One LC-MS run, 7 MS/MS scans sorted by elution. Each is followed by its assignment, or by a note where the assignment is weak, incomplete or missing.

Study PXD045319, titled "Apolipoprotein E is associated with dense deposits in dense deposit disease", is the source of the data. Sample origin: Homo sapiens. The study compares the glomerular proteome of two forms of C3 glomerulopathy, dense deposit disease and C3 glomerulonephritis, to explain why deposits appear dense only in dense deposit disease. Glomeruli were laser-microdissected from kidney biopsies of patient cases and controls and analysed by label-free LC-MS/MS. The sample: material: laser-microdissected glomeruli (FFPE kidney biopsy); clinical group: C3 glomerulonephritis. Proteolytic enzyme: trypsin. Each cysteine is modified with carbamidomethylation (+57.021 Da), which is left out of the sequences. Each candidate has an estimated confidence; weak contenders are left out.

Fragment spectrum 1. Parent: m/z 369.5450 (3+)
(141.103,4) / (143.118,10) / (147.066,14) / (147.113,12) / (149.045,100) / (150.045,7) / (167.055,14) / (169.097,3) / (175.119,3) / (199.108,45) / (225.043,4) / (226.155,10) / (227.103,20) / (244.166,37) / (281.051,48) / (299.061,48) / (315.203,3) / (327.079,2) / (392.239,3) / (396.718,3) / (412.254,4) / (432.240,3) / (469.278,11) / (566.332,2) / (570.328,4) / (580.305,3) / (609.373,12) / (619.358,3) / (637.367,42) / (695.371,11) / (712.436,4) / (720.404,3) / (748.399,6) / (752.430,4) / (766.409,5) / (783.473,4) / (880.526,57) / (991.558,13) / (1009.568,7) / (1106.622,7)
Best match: unknown

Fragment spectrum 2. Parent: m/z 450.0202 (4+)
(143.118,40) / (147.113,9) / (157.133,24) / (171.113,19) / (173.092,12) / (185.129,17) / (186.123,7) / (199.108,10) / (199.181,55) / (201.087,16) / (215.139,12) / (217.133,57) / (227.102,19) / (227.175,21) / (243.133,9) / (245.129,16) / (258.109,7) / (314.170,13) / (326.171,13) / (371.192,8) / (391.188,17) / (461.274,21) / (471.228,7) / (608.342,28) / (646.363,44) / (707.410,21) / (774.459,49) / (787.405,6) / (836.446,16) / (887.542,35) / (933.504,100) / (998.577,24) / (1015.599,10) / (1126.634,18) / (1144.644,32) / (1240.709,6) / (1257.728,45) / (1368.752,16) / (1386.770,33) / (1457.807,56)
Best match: ILLAELEQLKGQGK(me)SR - high
Monoisotopic mass: 1796.0520 Da
Share of listed intensity explained: 59%
Backbone bonds with an ion: 9 of 15
From protein: Vimentin (VIM, P08670)
Protein positions: 130-145
Taxon: Homo sapiens
Matched peaks: internal LA-CO = 157.133, internal AE-CO = 173.092, internal LA = 185.129, internal KG = 186.123, a2 = 199.181, internal AE = 201.087, internal EL-CO = 215.139, b2 = 227.175, internal EL = 243.133, internal EQ = 258.109, internal LAE = 314.170, internal LEQ = 371.192, y6 = 646.363, y7 = 774.459, y8 = 887.542, y9-NH3 = 998.577, y9 = 1015.599, y10-H2O = 1126.634, y10 = 1144.644, y11-NH3 = 1240.709, y11 = 1257.728, y12-H2O = 1368.752, y12 = 1386.770, y13 = 1457.807

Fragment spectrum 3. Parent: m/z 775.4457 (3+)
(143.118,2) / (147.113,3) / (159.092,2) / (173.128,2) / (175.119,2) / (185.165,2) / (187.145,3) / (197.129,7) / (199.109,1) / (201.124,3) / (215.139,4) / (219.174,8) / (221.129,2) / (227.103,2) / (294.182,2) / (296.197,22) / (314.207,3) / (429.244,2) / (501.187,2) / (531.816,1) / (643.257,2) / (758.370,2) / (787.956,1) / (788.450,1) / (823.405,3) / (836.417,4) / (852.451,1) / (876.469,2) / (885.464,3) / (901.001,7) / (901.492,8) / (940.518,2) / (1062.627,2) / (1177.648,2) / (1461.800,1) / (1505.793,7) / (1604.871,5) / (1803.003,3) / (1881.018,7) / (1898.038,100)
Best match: LTVLPPELGNLDLTGQK(me)QVFK - moderate
Matched peaks: y1 = 147.113, internal TV-CO = 173.128, a2 = 187.145, y3 2+ = 197.129, internal PE-CO = 199.109, internal TV = 201.124, b2 = 215.139, internal PE = 227.103, y2 = 294.182, b3-H2O = 296.197, b3 = 314.207, internal TGQK(me) = 429.244, y9 2+ = 531.816, y14 2+ = 787.956, y16 2+ = 901.001, y17-H2O 2+ = 940.518, y9 = 1062.627, y10 = 1177.648, y13 = 1461.800, y17-NH3 = 1881.018, y17 = 1898.038

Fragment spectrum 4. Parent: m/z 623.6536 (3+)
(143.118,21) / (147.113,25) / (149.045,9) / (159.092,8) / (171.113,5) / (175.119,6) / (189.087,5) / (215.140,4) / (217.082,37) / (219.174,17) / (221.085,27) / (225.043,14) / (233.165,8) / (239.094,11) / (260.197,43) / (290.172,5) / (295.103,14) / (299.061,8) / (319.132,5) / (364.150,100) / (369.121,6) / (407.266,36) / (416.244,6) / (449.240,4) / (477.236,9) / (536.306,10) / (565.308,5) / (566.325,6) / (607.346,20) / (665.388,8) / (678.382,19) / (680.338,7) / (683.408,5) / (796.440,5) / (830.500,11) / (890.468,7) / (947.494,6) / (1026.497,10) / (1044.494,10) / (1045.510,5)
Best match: EQLK(me)AVMDDFAAFVE(me)K - very low; or EQLK(me)AVMDDFAAFVEK(me) - very low
The peaks do not settle the modification site.
Matched peaks, taking the likeliest candidate: y1 = 147.113, y2 = 290.172, y4 = 536.306, b5-H2O = 566.325, y5 = 607.346, y6 = 678.382, b6 = 683.408, b7-H2O = 796.440, b9-H2O = 1026.497, b9 = 1044.494

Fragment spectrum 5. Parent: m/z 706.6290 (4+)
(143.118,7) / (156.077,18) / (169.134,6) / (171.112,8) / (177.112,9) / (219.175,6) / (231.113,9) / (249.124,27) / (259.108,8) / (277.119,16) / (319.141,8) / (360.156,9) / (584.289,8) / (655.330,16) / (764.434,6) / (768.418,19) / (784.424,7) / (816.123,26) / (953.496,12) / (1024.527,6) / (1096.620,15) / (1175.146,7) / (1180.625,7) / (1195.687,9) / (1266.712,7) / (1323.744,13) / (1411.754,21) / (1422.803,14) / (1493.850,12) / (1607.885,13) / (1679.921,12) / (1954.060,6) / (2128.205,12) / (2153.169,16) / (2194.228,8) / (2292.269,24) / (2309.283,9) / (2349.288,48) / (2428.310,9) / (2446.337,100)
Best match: EFTPPVQAAYQK(me)VVAGVANALAHKYH - moderate
Matched peaks: internal VA-CO = 143.118, y1 = 156.077, internal VA = 171.112, a2 = 249.124, b2-H2O = 259.108, b2 = 277.119, y2 = 319.141, b3-H2O = 360.156, y4 = 584.289, y5 = 655.330, y6 = 768.418, y23 3+ = 816.123, y8 = 953.496, y9 = 1024.527, y22 2+ = 1175.146, y11 = 1180.625, y18 = 1954.060, y20 = 2153.169, y22 = 2349.288, y23 = 2446.337

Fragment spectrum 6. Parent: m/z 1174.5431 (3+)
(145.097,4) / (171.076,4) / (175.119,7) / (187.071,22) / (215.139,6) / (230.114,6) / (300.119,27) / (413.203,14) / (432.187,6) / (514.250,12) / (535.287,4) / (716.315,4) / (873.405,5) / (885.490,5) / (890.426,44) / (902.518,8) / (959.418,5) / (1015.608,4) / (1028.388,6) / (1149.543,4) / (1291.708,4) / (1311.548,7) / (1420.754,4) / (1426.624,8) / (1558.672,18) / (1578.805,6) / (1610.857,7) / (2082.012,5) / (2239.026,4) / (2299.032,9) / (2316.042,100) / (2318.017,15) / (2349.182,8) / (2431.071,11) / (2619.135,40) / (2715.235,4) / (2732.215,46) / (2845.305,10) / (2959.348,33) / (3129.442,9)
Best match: TAGYGINILGMDPLSTPFDNEFYN(deam)GLCNRDR - high
Monoisotopic mass: 3520.6028 Da
Share of listed intensity explained: 70%
Backbone bonds with an ion: 12 of 30
From protein: Complement component C9 (C9, P02748)
Protein positions: 155-185
Taxon: Homo sapiens
Matched peaks: a2 = 145.097, y1 = 175.119, b3 = 230.114, internal DPLS = 413.203, b5-H2O = 432.187, y7-NH3 = 873.405, b9-H2O = 885.490, y7 = 890.426, y15 2+ = 959.418, y11-H2O = 1426.624, y12 = 1558.672, y19-NH3 = 2299.032, y19 = 2316.042, y20 = 2431.071, y22 = 2619.135, y23 = 2732.215, y24 = 2845.305, y25 = 2959.348, y27 = 3129.442

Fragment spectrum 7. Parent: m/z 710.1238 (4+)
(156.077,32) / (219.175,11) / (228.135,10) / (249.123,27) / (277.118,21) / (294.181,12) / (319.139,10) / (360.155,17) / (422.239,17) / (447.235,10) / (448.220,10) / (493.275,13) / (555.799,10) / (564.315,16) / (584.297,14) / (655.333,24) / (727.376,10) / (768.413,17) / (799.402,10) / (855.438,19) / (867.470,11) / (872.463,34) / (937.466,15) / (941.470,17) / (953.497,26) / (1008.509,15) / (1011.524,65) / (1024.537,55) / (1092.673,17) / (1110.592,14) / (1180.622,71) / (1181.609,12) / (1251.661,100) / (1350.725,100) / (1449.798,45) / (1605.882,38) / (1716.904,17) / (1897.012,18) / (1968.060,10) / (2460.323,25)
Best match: EFTPPVQAAYQK(fo)VVAGVANALAHKYH - high
Monoisotopic mass: 2836.4660 Da
Share of listed intensity explained: 84%
Backbone bonds with an ion: 19 of 25
From protein: Hemoglobin subunit beta (HBB, P68871)
Protein positions: 122-147
Taxon: Homo sapiens
Matched peaks: y1 = 156.077, internal VQ = 228.135, a2 = 249.123, b2 = 277.118, internal PPV = 294.181, y2 = 319.139, b3-H2O = 360.155, internal PPVQ = 422.239, y3 = 447.235, internal YQK(fo) = 448.220, internal PPVQA = 493.275, internal PPVQAA = 564.315, y4 = 584.297, y5 = 655.333, y6 = 768.413, b7 = 799.402, y16 2+ = 867.470, b9 = 941.470, y8 = 953.497, y19-NH3 2+ = 1011.524, y9 = 1024.537, y11 = 1180.622, y12 = 1251.661, y13 = 1350.725, y14 = 1449.798, y15 = 1605.882, y16-NH3 = 1716.904, y17 = 1897.012, y18 = 1968.060, y23 = 2460.323